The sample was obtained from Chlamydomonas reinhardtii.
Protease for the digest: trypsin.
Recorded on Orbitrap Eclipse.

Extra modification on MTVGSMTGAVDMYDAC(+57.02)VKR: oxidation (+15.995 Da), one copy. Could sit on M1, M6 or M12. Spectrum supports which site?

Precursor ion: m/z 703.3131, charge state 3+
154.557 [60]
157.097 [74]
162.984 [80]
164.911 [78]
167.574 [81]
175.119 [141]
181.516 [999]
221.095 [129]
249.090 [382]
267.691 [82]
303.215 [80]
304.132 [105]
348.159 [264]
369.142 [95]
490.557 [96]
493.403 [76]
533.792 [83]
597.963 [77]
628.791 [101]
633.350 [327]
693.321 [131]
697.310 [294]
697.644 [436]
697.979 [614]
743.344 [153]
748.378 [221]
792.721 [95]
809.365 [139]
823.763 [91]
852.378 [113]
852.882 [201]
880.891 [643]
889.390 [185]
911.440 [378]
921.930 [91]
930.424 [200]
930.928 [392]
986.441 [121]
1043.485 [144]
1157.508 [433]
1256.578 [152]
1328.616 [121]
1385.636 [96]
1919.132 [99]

The ions b2 at 249.090, b3 at 348.159 and y16²⁺ at 880.891 fit M1 and not M6. Take b2 at 249.090, y16²⁺ at 880.891 and y9 at 1157.508: this evidence fits M1 and not M12. M1 carries the modification: M(+15.99)TVGSMTGAVDMYDAC(+57.02)VKR.

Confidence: confident, 99%
Peak annotations: 157.097 int(VG); 175.119 y1; 221.095 a2; 249.090 b2; 303.215 y2; 348.159 b3; 628.791 y10²⁺; 633.350 y5; 697.310 parent-H2O³⁺; 697.644 parent-NH3³⁺; 697.979 parent-NH3³⁺ iso1; 743.344 y13²⁺; 748.378 y6; 852.378 y15²⁺; 852.882 y15²⁺ iso1; 880.891 y16²⁺; 911.440 y7; 930.424 y17²⁺; 930.928 y17²⁺ iso1; 1157.508 y9; 1256.578 y10